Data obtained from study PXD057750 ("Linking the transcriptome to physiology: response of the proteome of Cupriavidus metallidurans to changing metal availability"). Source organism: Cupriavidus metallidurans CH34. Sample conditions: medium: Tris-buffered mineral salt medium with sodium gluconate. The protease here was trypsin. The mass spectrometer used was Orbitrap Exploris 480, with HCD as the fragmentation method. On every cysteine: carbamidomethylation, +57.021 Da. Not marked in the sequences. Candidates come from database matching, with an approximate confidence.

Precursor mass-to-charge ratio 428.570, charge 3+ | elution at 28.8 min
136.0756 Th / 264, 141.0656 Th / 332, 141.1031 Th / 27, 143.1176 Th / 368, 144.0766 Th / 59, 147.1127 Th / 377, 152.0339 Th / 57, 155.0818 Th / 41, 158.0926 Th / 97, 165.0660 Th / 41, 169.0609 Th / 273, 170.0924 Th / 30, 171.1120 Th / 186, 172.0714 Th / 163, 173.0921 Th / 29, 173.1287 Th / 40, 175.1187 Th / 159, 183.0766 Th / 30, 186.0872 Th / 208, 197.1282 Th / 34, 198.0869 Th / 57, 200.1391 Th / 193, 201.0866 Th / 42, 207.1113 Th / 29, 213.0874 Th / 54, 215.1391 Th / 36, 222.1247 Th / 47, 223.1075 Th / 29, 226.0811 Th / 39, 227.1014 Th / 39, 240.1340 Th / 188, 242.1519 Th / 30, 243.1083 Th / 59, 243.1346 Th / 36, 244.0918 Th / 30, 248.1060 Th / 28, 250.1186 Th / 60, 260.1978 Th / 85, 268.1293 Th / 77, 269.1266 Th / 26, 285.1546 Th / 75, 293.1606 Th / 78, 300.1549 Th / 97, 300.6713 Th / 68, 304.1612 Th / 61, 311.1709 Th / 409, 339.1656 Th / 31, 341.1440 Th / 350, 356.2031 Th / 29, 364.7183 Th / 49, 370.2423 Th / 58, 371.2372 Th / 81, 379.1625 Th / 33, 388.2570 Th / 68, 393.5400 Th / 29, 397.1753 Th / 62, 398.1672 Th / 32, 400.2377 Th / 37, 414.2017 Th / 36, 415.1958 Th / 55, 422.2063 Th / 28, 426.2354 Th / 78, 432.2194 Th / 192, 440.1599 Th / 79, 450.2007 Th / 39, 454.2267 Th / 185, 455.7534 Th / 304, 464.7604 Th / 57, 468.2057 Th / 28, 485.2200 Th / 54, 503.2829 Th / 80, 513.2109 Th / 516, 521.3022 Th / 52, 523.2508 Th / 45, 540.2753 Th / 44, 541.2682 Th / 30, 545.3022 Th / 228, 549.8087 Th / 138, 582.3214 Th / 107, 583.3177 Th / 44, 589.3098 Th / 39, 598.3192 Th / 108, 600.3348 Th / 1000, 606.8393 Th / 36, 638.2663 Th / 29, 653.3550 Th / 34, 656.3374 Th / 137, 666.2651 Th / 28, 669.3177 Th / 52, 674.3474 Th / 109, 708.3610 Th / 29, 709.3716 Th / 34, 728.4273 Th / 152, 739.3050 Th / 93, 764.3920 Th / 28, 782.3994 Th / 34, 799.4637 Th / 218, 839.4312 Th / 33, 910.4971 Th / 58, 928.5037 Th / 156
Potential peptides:
#1 ANGLEAKPDQIK | near certain, 99%
Mods: none
Calculated mass: 1282.6881 Da
Intensity explained: 46%
Backbone bonds with an ion: 11 of 11
Protein: Trigger factor (tig, Q1LM61)
Stretches of unproven order: none
Explained peaks: 147.1127 = y(1) | 260.1978 = y(2) | 388.2570 = y(3) | 503.2829 = y(4) | 600.3348 = y(5) | 300.6713 = y(5)++ | 728.4273 = y(6) | 364.7183 = y(6)++ | 799.4637 = y(7) | 400.2377 = y(7)++ | 928.5037 = y(8) | 464.7604 = y(8)++ | 521.3022 = y(9)++ | 549.8087 = y(10)++ | 606.8393 = y(11)++ | 186.0872 = b(2) | 243.1083 = b(3) | 370.2423 = y(3)-H2O | 582.3214 = y(5)-H2O | 583.3177 = y(5)-NH3 | 356.2031 = y(6)-NH3++ | 910.4971 = y(8)-H2O | 455.7534 = y(8)-H2O++ | 598.3192 = y(11)-NH3++ | 169.0609 = b(2)-NH3 | 226.0811 = b(3)-NH3 | 339.1656 = b(4)-NH3 | 468.2057 = b(5)-NH3 | 764.3920 = b(8)-NH3 | 158.0926 = a(2) | 285.1546 = NGL internal | 300.1549 = GLE internal | 341.1440 = PDQ internal | 426.2354 = EAKP internal | 454.2267 = PDQI internal